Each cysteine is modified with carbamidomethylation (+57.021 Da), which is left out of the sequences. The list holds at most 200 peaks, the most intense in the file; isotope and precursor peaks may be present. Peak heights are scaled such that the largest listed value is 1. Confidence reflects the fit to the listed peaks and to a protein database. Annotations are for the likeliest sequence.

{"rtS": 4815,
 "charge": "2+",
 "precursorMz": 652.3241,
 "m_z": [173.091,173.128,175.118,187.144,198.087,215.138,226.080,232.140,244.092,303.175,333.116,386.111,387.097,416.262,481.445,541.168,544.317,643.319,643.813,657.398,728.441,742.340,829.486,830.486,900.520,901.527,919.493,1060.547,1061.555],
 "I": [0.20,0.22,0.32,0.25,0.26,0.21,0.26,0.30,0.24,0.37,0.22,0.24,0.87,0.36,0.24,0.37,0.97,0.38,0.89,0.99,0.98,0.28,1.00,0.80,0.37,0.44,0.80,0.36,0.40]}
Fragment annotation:
y1 175.118
y2 232.140
y3 303.175
y4 416.262
y5 544.317
y6 657.398
y7 728.441
y8 829.486
y9 900.520
y10 1060.547
b2 244.092
b2-H2O 226.080
b3-H2O 386.111
b3-NH3 387.097
p-H2O++ 643.319
p-NH3++ 643.813
internal-AT 173.091
y8 iso1 830.486
y10 iso1 1061.555
First choice: QDCATALQLAGR (prob. 99%)
Modified residues: only the fixed ones; Formula: C52H90N18O19S; Precursor error: -1.1 ppm; Intensity explained: 76%; Cleavages seen: 10 of 11; Order not shown by the fragments: Q1-D2

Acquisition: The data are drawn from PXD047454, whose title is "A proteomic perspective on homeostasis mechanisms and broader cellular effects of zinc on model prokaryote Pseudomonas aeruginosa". The sample was taken from Pseudomonas aeruginosa PAO1. Experimental condition: material: cells; medium: M9 minimal medium; time: 16 h (mid-log phase). Cleavage enzyme: trypsin. Source instrument: Q Exactive.